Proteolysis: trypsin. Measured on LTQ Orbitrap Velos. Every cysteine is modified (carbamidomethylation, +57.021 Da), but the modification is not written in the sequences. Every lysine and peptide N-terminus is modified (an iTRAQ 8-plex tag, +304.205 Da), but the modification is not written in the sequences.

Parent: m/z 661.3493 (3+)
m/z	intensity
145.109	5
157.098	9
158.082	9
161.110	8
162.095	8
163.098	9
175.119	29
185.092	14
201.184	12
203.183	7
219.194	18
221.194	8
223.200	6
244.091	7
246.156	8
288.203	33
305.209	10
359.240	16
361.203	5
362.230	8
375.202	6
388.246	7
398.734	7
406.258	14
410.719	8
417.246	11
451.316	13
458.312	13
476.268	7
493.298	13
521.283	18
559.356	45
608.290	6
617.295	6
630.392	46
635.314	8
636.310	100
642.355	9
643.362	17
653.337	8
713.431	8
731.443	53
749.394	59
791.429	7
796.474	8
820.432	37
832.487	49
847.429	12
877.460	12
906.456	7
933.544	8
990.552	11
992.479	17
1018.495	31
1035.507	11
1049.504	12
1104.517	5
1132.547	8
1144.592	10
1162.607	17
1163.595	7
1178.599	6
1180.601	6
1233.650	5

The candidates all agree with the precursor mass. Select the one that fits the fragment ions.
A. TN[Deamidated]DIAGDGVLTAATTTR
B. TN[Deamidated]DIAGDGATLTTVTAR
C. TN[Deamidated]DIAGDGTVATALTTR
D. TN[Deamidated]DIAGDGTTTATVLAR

Option: D; peptide: TN[Deamidated]DIAGDGTTTATVLAR. b and y ions that find a matching peak: 13 for A, 14 for B, 14 for C and 20 for D.

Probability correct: 0.99
Fragment assignments: y1 = 175.12, y2 = 246.16, y3 = 359.24, y4 = 458.31, y5 = 559.36, y6 = 630.39, y7 = 731.44, y8 = 832.49, y9 = 933.54, y10 = 990.55, y12 = 1162.61, y13 = 1233.65, b1 = 406.26, b2 = 521.28, b3 = 636.31, b4 = 749.39, b5 = 820.43, b6 = 877.46, b7 = 992.48, b8 = 1049.50, y7-H2O = 713.43, y12-H2O = 1144.59, b9-H2O = 1132.55, a2 = 493.30, int AGD = 244.09